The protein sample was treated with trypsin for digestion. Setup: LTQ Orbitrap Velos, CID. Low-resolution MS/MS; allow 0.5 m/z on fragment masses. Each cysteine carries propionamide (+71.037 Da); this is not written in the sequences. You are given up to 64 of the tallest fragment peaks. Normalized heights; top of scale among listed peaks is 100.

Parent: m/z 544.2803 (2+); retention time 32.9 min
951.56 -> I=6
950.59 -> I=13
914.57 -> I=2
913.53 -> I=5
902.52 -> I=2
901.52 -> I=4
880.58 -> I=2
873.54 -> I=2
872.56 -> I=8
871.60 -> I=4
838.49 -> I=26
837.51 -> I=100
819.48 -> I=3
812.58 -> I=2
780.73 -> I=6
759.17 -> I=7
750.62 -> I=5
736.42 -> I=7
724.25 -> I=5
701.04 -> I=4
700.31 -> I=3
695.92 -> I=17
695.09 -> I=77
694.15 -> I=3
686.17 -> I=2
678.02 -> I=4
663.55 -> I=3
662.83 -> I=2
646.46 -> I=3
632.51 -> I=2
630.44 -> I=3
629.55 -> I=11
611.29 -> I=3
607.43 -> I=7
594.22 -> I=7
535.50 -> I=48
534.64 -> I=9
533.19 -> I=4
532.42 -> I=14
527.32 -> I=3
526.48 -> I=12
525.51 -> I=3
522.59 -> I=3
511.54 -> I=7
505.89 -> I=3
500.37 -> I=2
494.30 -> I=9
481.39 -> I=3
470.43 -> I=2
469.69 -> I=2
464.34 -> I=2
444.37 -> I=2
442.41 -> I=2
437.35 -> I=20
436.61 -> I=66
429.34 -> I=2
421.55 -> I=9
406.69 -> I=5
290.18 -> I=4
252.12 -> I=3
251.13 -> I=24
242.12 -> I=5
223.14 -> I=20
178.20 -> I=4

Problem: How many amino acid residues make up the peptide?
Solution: Its length is 9 residues.

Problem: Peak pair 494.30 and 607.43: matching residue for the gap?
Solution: The separation is 113.13, consistent with leucine or isoleucine (L/I) at residue mass 113.08.

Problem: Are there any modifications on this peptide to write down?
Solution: No reportable modification.

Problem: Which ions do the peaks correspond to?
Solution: 223.14 a2, 251.13 b2, 290.18 y2, 437.35 y3, 481.39 b4, 494.30 y4, 535.50 prec-H2O^2+, 607.43 y5, 736.42 y6, 819.48 y7-H2O, 837.51 y7, 838.49 y7 13C, 913.53 b8, 914.57 b8 13C, 950.59 y8, 951.56 y8 13C

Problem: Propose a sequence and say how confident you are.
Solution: HITELGFDR - 99%